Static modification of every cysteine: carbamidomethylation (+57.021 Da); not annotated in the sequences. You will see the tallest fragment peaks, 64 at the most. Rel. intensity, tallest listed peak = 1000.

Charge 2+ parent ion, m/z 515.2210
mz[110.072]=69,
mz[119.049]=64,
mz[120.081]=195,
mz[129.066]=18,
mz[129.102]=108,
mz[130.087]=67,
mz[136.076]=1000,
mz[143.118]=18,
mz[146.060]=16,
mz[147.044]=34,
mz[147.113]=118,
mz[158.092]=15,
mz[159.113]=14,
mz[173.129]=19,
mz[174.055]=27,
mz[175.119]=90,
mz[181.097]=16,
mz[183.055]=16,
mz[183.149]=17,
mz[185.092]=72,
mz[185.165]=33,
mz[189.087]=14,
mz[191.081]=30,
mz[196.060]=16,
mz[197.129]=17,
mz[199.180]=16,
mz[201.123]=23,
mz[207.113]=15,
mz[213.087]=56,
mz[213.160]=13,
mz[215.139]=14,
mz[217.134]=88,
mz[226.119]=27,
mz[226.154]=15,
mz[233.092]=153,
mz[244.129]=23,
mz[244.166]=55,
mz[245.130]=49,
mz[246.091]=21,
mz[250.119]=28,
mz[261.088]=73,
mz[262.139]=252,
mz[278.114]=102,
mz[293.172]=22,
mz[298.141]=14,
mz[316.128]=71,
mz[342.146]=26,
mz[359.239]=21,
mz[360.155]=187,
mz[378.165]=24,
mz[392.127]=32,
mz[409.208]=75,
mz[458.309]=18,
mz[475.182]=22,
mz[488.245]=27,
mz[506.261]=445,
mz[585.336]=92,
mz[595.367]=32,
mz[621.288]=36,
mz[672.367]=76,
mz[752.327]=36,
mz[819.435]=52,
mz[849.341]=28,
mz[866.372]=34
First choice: YNMDPFDK
Assignment confidence: confident
Modifications: none
Molecular formula: C46H64N10O15S
Matched intensity: 70%
Bonds covered: 7 of 7
Neutral mass: 1028.427 Da
Peak labels: 120.081 F immonium; 129.102 y1-H2O; 130.087 y1-NH3; 136.076 Y immonium; 147.113 y1; 185.092 int DP-CO; 213.087 int DP; 217.134 int PF-CO; 244.129 y2-H2O; 245.130 int PF; 246.091 int NM; 250.119 a2; 261.088 b2-NH3; 262.139 y2; 278.114 b2; 360.155 int DPF; 392.127 b3-NH3; 409.208 y3; 475.182 int DPFD; 506.261 y4; 621.288 y5; 752.327 y6; 849.341 y7-NH3; 866.372 y7

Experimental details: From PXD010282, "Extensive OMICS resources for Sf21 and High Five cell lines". Organisms in this study: Spodoptera frugiperda and Trichoplusia ni. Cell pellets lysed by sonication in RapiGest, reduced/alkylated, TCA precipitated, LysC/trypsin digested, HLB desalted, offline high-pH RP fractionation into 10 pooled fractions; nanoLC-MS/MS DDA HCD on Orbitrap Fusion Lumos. Recorded for this sample: strain: Sf21; material: cells; extract: tryptic peptides, high pH reversed-phase prefractionated; method: MaxQuant Andromeda peak list, HCD FTMS. Peptides were produced with trypsin as the protease. Note that fragments of known charge are reported as if singly charged.